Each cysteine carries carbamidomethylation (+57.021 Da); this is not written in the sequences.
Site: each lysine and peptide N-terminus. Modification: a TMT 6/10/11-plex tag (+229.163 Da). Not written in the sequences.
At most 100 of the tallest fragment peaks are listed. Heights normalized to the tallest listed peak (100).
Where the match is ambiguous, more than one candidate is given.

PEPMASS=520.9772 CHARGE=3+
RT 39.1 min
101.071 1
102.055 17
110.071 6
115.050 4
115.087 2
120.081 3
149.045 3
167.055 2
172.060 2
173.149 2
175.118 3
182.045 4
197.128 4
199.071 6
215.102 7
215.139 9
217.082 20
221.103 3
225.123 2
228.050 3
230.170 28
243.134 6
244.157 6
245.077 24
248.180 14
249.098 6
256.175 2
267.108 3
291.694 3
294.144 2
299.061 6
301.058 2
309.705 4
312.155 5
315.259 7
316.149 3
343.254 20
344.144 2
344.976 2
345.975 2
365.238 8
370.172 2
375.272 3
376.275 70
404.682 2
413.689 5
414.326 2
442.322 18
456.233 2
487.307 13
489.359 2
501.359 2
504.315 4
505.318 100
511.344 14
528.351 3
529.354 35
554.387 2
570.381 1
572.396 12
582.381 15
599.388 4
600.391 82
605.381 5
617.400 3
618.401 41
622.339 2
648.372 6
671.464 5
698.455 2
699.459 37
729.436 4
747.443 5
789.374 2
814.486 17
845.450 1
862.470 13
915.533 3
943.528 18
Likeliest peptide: LVSAVN(+0.98)EIEK
Conf.: confident
Next best: none
Modifications: deamidation on N6; Molecular formula: C64[13C]8H123N13[15N]2O22; Calculated mass: 1559.9176 Da; Intensity explained: 81%; Source protein: Arginine kinase (Q9NH48); Protein positions: 246-255; Measured neutral mass: 1559.910 Da
Fragment annotation: y(2) (505.318), b(4) (600.391), y(1) (376.275), y(3) (618.401), b(5) (699.459), b(3) (529.354), cleaved tag (230.170), int. N(+0.98)E (245.077), b(1) (343.254), int. N(+0.98)E-28 (217.082), b(7) (943.528), b(2) (442.322), b(6) (814.486), imm E (102.055), b(4)-18 (582.381), b(3)-18 (511.344), y(2)-18 (487.307), y(5) (862.470), a(4) (572.396), int. EI-28 (215.139), int. VN(+0.98) (215.102), a(1) (315.259), y(2)-18(2+) (244.157), int. EI (243.134), y(4) (747.443), a(5) (671.464), y(4)-18 (729.436), y(3)(2+) (309.705), a(7) (915.533), a(3) (501.359), a(2) (414.326), int. VN(+0.98)E (344.144), int. EI-18 (225.123), y(5)-17 (845.450)

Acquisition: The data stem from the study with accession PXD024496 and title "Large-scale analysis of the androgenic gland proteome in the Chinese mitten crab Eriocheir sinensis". This sample is of Eriocheir sinensis origin. Sample conditions: material: androgenic gland. Cleaved with trypsin. These are HCD spectra acquired on Q Exactive HF.